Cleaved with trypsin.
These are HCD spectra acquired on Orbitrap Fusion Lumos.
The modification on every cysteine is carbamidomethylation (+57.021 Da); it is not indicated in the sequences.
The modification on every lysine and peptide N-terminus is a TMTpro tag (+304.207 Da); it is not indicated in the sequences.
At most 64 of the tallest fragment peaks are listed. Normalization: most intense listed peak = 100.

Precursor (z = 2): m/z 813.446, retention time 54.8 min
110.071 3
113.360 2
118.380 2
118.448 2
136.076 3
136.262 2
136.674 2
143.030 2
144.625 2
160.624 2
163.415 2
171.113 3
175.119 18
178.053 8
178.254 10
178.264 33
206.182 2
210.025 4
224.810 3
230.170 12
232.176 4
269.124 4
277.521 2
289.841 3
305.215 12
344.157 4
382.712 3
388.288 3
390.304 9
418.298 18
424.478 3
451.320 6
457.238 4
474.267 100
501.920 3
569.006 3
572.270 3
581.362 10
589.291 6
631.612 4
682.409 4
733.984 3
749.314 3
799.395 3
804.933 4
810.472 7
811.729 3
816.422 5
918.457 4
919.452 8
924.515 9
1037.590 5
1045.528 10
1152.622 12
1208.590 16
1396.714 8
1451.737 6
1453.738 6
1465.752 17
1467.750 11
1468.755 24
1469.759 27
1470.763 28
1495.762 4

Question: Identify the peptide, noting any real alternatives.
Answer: {"LYTQNIDGLER": 0.99}

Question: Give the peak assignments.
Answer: 136.076 = imm Y; 171.113 = GL internal; 175.119 = y1; 305.215 = whole tag; 344.157 = TQN internal; 390.304 = a1; 418.298 = b1; 457.238 = y4-NH3; 474.267 = y4; 572.270 = y5-NH3; 581.362 = b2; 589.291 = y5; 682.409 = b3; 799.395 = y7-NH3; 804.933 = precursor-NH3++; 810.472 = b4; 816.422 = y7; 924.515 = b5; 1037.590 = b6; 1045.528 = y9; 1152.622 = b7; 1208.590 = y10

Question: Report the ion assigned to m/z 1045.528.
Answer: The ion y9 gives the peak at m/z 1045.528; it corresponds to the last 9 residues (TQNIDGLER), charge 1+.

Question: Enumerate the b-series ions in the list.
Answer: b1, b2, b3, b4, b5, b6 and b7.